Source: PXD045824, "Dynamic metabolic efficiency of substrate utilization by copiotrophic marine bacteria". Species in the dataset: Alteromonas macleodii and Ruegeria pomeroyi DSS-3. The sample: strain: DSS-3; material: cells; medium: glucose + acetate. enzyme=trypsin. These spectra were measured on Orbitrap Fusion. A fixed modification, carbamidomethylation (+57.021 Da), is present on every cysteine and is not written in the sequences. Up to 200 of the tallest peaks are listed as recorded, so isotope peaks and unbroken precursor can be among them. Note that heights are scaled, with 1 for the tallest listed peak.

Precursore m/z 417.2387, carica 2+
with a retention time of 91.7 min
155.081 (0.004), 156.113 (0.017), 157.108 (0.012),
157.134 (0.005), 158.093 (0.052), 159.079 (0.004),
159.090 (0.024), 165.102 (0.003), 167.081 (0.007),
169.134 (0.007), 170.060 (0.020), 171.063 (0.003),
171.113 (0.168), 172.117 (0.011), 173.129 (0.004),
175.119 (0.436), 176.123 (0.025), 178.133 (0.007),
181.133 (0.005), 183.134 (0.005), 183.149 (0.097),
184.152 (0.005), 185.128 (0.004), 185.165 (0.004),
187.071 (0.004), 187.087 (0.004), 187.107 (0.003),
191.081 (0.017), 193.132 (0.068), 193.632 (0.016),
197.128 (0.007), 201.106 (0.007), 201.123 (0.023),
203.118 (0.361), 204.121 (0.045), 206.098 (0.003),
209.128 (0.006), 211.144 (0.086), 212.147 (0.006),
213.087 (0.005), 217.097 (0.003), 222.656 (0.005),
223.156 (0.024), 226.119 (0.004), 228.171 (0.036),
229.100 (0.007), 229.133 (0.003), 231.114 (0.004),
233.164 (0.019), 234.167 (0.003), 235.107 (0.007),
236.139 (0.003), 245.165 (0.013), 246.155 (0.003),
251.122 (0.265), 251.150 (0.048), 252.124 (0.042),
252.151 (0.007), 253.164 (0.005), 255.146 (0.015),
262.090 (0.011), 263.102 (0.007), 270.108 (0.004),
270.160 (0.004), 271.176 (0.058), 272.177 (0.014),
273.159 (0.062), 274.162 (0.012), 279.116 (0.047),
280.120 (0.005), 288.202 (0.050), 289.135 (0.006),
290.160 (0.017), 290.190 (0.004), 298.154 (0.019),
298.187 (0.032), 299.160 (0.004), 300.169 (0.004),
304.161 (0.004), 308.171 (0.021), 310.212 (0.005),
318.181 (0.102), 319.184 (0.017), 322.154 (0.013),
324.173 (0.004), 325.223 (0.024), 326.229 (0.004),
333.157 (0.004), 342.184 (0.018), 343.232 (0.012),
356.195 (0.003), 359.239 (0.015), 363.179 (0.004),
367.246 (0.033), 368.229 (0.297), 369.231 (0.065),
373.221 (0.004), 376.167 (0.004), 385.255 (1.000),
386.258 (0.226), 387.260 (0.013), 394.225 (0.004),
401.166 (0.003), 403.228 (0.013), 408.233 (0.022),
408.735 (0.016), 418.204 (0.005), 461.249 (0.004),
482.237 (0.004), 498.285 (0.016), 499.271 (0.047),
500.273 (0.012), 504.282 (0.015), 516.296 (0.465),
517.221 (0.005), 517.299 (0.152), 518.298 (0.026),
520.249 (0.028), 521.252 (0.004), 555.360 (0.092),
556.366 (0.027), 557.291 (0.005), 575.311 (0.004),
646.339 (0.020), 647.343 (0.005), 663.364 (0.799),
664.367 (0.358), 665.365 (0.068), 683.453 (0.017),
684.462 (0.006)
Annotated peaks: 175.12 [y1 +R], 288.20 [y2 +L], 385.26 [y3 +P], 516.30 [y4 +M], 663.36 [y5 +F], 171.11 [b2 +GL], 318.18 [b3 +F], 157.11 [y1-H2O], 158.09 [y1-NH3], 271.18 [y2-NH3], 367.25 [y3-H2O], 368.23 [y3-NH3], 498.29 [y4-H2O], 499.27 [y4-NH3], 646.34 [y5-NH3], 300.17 [b3-H2O], 290.19 [a3], 408.23 [parent-H2O 2+], 183.15 [int PL-CO], 201.11 [int MP-CO], 211.14 [int PL], 229.10 [int MP], 251.12 [int FM-CO], 279.12 [int FM], 342.18 [int MPL], 376.17 [int FMP], 172.12 [b2 iso1], 176.12 [y1 iso1], 184.15 [int PL-CO iso1], 212.15 [int PL iso1], 252.12 [int FM-CO iso1], 272.18 [y2-NH3 iso1], 280.12 [int FM iso1], 319.18 [b3 iso1], 369.23 [y3-NH3 iso1], 386.26 [y3 iso1], 387.26 [y3 iso2], 408.74 [parent-H2O 2+ iso1], 500.27 [y4-NH3 iso1], 517.30 [y4 iso1], 518.30 [y4 iso2], 647.34 [y5-NH3 iso1], 664.37 [y5 iso1], 665.37 [y5 iso2]
Sequence: GLFMPLR [0.99]
Modified residues: none
Calculated mass: 832.4629 Da
Precursor error: -0.1 ppm
Explained intensity: 79%
Bond coverage: 5 of 6
From protein: Glutamate--tRNA ligase 1 (gltX1, Q5LWB2)
Protein positions: 411-417
Organism: Ruegeria pomeroyi
Residues the ladder does not order: G1-L2